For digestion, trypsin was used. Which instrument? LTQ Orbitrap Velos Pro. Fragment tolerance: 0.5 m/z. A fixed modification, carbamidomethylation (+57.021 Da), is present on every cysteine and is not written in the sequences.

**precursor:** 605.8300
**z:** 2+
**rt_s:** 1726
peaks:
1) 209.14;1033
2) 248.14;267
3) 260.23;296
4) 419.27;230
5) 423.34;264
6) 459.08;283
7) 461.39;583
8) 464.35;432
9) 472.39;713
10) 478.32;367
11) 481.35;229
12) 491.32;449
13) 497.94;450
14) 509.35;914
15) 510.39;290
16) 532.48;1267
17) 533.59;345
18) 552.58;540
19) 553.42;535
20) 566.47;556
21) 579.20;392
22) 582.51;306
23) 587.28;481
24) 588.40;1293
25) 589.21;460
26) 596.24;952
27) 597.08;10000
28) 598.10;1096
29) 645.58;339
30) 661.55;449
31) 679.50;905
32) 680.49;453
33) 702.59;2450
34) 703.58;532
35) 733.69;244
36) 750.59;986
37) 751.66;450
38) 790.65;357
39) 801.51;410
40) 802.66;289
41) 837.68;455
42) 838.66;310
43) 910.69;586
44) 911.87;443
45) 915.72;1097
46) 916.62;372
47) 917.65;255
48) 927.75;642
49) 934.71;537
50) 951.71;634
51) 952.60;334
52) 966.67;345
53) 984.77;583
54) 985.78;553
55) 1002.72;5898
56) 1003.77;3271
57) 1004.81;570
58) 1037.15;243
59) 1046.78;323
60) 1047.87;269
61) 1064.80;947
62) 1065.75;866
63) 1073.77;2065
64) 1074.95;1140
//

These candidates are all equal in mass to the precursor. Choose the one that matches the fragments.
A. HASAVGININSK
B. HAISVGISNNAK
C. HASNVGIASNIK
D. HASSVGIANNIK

C, peptide HASNVGIASNIK. The number of matched b and y ions is 8 for A, 8 for B, 18 for C and 10 for D.

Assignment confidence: 0.99
Peaks accounted for:
* 209.14 = b2
* 260.23 = y2
* 461.39 = y4
* 481.35 = a5
* 491.32 = b5-H2O
* 509.35 = b5
* 510.39 = b5 13C
* 532.48 = y5
* 533.59 = y5 13C
* 566.47 = b6
* 597.08 = p-H2O²⁺
* 645.58 = y6
* 661.55 = b7-H2O
* 679.50 = b7
* 680.49 = b7 13C
* 702.59 = y7
* 703.58 = y7 13C
* 750.59 = b8
* 751.66 = b8 13C
* 837.68 = b9
* 838.66 = b9 13C
* 915.72 = y9
* 916.62 = y9 13C
* 951.71 = b10
* 952.60 = b10 13C
* 984.77 = y10-H2O
* 1002.72 = y10
* 1003.77 = y10 13C
* 1046.78 = b11-H2O
* 1047.87 = b11-H2O 13C
* 1064.80 = b11
* 1073.77 = y11
* 1074.95 = y11 13C